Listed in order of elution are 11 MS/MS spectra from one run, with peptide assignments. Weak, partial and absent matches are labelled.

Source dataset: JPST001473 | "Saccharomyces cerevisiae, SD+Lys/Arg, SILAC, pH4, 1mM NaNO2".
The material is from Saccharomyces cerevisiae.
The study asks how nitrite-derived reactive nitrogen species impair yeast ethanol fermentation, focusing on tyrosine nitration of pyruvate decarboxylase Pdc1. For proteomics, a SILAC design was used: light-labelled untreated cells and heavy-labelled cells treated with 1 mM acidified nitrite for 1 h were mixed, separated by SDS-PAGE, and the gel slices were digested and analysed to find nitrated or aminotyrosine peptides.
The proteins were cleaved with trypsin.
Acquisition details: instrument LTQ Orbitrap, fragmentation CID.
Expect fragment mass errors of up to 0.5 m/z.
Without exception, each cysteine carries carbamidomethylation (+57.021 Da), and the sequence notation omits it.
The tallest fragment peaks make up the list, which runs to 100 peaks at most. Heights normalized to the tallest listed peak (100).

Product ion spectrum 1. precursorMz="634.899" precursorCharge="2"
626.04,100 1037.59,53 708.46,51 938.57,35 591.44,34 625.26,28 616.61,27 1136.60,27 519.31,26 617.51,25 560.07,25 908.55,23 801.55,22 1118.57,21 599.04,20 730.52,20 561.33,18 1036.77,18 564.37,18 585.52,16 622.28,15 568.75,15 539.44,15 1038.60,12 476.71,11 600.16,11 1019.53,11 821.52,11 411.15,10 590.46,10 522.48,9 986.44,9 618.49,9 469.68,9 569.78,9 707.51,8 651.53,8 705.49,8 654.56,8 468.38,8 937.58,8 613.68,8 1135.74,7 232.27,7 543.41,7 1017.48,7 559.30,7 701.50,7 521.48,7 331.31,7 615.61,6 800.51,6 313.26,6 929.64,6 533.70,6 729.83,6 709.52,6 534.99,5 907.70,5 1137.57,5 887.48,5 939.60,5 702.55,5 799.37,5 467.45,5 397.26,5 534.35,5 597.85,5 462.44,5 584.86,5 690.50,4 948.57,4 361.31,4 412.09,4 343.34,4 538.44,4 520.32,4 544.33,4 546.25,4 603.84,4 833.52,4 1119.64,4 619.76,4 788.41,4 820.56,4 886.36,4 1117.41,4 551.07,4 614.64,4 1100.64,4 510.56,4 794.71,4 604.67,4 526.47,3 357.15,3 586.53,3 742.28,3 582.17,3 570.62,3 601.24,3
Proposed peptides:
- VK[Label:2H(4)]VHFDQAGK[Label:2H(4)]K[Label:2H(4)] (confidence 99%)
Mods: a SILAC label on K2, a SILAC label on K10 and a SILAC label on K11
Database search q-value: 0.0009
Annotated peaks: y5 = 539.44, y6 = 654.56, y7 = 801.55, y8 = 938.57, y9 = 1037.59, y9^2 = 519.31, y10^2 = 585.52, b2 = 232.27, b3 = 331.31, b4 = 468.38, b6 = 730.52, b8 = 929.64, b9 = 986.44, b10 = 1118.57, b10^2 = 560.07, b3-18 = 313.26, b10-18 = 1100.64, prec-18^2 = 626.04, y8+i = 939.60, y9+i = 1038.60, b10+i = 1119.64

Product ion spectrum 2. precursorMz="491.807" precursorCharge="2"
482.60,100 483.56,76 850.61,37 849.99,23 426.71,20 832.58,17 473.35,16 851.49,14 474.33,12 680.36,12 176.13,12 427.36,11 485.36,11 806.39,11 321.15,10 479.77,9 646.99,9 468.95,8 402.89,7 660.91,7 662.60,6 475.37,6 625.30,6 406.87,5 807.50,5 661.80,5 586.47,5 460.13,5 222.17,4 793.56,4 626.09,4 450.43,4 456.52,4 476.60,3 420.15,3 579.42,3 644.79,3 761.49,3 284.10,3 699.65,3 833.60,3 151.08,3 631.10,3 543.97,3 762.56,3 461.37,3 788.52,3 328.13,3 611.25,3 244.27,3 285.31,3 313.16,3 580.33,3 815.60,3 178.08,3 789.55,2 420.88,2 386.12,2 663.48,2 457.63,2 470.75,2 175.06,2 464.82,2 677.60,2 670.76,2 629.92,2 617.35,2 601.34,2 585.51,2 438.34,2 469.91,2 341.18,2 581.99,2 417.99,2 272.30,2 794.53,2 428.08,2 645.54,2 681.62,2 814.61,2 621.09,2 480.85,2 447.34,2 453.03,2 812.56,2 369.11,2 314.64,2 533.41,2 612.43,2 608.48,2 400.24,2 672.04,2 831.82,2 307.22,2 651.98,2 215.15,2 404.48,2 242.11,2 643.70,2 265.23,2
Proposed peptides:
- K[Label:2H(4)]GITEEVAK[Label:2H(4)] (confidence 99%)
Mods: a SILAC label on K1 and a SILAC label on K9
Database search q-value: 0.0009
Annotated peaks: y1 = 151.08, y2 = 222.17, y3 = 321.15, y4 = 450.43, y5 = 579.42, y6 = 680.36, y7 = 793.56, y8 = 850.61, b7 = 761.49, b8 = 832.58, prec-18^2 = 482.60, y7+i = 794.53, y8+i = 851.49

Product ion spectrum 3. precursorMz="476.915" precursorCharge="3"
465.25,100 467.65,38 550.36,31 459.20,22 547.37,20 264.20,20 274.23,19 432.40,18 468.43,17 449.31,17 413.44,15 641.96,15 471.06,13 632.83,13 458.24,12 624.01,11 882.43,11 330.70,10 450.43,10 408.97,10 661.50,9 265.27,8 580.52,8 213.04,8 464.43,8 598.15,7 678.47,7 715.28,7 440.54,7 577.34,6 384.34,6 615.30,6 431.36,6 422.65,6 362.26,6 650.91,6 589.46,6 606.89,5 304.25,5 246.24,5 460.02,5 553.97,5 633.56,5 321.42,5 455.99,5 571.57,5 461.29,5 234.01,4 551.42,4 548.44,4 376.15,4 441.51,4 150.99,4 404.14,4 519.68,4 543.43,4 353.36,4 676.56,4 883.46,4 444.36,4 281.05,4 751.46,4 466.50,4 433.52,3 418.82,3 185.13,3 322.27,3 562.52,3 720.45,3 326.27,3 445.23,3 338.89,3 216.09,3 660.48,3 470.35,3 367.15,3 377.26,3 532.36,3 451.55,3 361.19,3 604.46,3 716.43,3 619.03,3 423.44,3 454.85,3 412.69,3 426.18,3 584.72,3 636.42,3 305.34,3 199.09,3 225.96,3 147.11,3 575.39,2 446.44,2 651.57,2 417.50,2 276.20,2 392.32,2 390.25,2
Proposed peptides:
- RFKN[Deamidated]GFQTGSASK (confidence 99%)
Mods: deamidation on N4
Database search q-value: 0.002
Annotated peaks: y1 = 147.11, y4 = 392.32, y5 = 449.31, y6 = 550.36, y7 = 678.47, y8^2 = 413.44, y9 = 882.43, b2 = 304.25, b3 = 432.40, b4 = 547.37, b4^2 = 274.23, b5 = 604.46, b6 = 751.46, b12^2 = 641.96, y7-18^2 = 330.70, b12-18^2 = 632.83, prec-18^3 = 471.06, b3+i = 433.52, b4+i = 548.44, y6+i = 551.42, y9+i = 883.46

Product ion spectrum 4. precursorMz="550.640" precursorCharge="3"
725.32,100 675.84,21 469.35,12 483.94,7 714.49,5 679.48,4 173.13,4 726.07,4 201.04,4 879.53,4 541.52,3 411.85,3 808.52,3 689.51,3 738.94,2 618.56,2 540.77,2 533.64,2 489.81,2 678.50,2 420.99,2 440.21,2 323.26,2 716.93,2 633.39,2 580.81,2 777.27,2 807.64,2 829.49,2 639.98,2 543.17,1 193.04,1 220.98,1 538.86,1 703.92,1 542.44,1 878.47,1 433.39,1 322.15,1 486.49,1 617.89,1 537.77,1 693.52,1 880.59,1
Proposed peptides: none found

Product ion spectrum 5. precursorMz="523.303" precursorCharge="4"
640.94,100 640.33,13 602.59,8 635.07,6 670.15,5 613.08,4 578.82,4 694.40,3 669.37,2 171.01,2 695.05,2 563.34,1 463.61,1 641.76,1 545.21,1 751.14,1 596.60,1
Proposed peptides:
- GLDATK[Label:2H(4)]LYVSHIQVNQAPK[Label:2H(4)] (confidence 90%)
Mods: a SILAC label on K6 and a SILAC label on K19
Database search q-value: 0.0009
Annotated peaks: y11^2 = 613.08, y12^2 = 694.40, y15^3 = 578.82, y16^3 = 602.59, y17^3 = 640.94

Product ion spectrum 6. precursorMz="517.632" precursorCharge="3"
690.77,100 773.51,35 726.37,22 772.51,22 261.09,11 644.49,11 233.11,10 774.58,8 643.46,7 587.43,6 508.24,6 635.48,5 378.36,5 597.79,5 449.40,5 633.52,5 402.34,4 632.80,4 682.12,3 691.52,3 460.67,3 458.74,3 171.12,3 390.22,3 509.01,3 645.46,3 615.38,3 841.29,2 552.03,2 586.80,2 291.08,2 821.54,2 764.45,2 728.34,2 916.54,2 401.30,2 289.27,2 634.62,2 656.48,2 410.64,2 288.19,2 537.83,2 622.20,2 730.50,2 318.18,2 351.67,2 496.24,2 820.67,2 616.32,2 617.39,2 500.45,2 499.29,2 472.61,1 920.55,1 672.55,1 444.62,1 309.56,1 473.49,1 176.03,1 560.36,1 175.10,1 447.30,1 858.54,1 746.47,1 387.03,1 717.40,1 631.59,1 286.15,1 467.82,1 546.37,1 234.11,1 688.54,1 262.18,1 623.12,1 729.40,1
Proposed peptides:
- VADAK[Label:2H(4)]QLGEWAGLGK[Label:2H(4)] (confidence 99%)
Mods: a SILAC label on K5 and a SILAC label on K15
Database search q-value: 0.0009
Annotated peaks: y4 = 378.36, y5 = 449.40, y6 = 635.48, y7 = 764.45, y8 = 821.54, y12^2 = 633.52, y13^2 = 690.77, y14^2 = 726.37, b2 = 171.12, b9 = 916.54, b10^2 = 552.03, b11^2 = 587.43

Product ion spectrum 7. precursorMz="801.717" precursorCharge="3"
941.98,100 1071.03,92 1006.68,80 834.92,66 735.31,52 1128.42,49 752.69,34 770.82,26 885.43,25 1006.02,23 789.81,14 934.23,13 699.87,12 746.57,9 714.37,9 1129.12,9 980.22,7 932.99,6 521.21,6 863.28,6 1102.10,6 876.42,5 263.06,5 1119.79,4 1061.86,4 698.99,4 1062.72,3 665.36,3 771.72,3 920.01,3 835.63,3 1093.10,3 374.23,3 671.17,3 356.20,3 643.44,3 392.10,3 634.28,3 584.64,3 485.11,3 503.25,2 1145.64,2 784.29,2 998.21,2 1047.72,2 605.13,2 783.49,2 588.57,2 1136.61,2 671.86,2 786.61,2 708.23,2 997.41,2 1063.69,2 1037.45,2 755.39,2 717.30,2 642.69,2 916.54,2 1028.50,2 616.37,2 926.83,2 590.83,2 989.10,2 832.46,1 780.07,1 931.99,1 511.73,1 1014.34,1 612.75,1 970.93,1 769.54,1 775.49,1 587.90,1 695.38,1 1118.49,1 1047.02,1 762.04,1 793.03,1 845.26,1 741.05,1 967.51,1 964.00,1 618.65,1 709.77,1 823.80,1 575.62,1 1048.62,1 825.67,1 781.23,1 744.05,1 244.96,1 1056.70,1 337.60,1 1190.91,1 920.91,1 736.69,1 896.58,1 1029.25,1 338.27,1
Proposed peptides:
- ISEN[Deamidated]GQRDLDRIAAQTLEEDE (confidence 85%)
- ISENGQ[Deamidated]RDLDRIAAQTLEEDE (confidence 5%)
The site of the modification is ambiguous.
Mods: deamidation on N4
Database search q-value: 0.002
Annotated peaks for the first candidate: y2 = 263.06, y3 = 392.10, y4 = 521.21, y7 = 863.28, y8 = 934.23, y17^2 = 980.22, y18^2 = 1037.45, y19^2 = 1102.10, y20^2 = 1145.64, b11^2 = 643.44, b12^2 = 699.87, b14^2 = 770.82, b15^2 = 834.92, b16^2 = 885.43, b17^2 = 941.98, b18^2 = 1006.68, b19^2 = 1071.03, b19^3 = 714.37, b20^2 = 1128.42, b20^3 = 752.69, y6 or b13^2 = 735.31

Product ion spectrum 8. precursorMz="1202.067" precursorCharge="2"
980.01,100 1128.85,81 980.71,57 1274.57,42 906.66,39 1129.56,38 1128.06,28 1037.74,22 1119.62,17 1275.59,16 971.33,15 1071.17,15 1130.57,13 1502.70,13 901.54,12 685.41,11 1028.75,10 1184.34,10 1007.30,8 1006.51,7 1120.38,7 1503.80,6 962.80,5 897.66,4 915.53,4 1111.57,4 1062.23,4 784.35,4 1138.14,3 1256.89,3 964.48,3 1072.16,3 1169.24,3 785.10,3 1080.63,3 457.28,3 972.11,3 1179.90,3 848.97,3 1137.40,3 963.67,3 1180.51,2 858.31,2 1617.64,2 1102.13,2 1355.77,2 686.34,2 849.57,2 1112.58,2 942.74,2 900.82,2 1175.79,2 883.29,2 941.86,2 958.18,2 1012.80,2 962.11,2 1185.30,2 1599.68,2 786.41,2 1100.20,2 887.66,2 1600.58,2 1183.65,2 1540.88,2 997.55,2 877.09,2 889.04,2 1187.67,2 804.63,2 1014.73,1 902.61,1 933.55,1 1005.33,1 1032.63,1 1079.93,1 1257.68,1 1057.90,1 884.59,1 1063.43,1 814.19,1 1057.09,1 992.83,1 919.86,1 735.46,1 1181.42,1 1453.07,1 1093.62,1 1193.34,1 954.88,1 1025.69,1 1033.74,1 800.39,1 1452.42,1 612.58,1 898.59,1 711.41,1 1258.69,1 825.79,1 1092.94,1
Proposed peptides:
- ISEN[Deamidated]GQRDLDRIAAQTLEEDE (confidence 95%)
Mods: deamidation on N4
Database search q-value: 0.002
Annotated peaks: y11 = 1274.57, y13 = 1502.70, y14 = 1617.64, y17^2 = 980.01, y18^2 = 1037.74, y19^2 = 1102.13, b8 = 901.54, b10 = 1129.56, b19^2 = 1071.17, b20^2 = 1128.85, y18-18^2 = 1028.75, b10-18 = 1111.57, b20-18^2 = 1119.62, b8+i = 902.61, b10+i = 1130.57, y11+i = 1275.59, y13+i = 1503.80

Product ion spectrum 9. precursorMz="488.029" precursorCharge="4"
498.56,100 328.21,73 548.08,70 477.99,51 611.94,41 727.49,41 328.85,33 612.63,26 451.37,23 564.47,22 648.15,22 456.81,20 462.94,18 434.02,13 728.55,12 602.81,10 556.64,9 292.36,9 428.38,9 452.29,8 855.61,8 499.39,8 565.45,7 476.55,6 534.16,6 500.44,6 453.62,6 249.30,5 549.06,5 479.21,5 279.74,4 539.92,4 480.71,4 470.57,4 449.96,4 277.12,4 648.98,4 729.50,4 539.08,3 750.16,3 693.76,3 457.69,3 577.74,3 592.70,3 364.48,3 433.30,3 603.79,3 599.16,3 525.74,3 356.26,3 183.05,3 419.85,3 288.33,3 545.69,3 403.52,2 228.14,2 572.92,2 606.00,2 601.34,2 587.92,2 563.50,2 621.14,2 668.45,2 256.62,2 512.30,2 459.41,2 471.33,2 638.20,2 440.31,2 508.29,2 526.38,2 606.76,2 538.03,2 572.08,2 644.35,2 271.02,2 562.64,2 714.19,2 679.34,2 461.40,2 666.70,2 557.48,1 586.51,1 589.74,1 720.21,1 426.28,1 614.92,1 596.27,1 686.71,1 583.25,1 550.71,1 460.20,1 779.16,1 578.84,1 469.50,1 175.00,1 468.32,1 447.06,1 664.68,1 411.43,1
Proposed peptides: no peptide assigned

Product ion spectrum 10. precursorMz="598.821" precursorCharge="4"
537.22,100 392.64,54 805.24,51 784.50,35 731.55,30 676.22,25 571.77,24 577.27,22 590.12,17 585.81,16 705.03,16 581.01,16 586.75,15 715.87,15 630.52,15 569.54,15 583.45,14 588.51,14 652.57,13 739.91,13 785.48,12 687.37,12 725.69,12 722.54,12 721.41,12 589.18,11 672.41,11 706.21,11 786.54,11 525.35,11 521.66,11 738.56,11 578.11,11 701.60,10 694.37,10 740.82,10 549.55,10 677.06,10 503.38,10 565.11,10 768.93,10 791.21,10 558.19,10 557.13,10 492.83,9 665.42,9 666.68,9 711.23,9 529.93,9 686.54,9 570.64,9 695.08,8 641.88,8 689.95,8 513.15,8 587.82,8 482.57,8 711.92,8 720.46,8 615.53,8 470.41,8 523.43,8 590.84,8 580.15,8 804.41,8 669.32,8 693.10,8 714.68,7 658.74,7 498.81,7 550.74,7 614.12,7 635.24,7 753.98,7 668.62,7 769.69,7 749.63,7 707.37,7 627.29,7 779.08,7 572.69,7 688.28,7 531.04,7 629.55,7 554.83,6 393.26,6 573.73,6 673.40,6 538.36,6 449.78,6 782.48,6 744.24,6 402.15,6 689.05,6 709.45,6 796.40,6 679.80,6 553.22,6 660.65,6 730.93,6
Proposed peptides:
- SLGVK[Label:2H(4)]DTTHIK[Label:2H(4)]FASDPGCAFTK[Label:2H(4)] (confidence 90%)
Mods: a SILAC label on K5, a SILAC label on K11 and a SILAC label on K22
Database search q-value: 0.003
Annotated peaks: y4 = 470.41, y5 = 630.52, y6 = 687.37, y7 = 784.50, y7^2 = 392.64, b15^2 = 805.24, b15^3 = 537.22, y6+i = 688.28, y7+i = 785.48

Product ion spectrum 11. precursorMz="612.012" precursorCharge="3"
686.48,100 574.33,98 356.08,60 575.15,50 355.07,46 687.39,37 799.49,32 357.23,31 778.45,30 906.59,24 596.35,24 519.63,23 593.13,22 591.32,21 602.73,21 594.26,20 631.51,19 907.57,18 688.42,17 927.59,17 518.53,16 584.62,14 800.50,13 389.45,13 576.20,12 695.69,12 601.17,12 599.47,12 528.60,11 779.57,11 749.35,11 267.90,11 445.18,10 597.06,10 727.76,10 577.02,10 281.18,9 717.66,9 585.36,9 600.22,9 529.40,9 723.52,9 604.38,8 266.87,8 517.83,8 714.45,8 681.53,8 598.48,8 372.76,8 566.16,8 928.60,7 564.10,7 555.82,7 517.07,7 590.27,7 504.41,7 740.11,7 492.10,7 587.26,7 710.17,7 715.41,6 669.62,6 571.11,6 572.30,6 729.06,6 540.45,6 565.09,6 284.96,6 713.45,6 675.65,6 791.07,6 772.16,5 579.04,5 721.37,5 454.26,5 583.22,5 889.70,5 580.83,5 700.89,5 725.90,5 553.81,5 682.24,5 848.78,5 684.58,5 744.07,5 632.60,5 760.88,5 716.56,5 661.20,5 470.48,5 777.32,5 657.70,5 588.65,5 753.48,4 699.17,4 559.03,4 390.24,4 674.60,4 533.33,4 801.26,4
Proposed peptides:
- AREITDIKQFLELTR isolated at M+1 (confidence 65%)
- AREITDIKQ[Deamidated]FLELTR (confidence 15%)
- something else (confidence 20%)
Deamidation and a 13C precursor both add about 1 Da.
Annotated peaks for the first candidate: y3 = 389.45, y5 = 631.51, y6 = 778.45, y7 = 906.59, y8^2 = 517.83, y9^2 = 574.33, b6 = 686.48, b7 = 799.49, b8 = 927.59, b9^2 = 528.60, y5+i = 632.60, b6+i = 687.39, b7+i = 800.50, y7+i = 907.57, b8+i = 928.60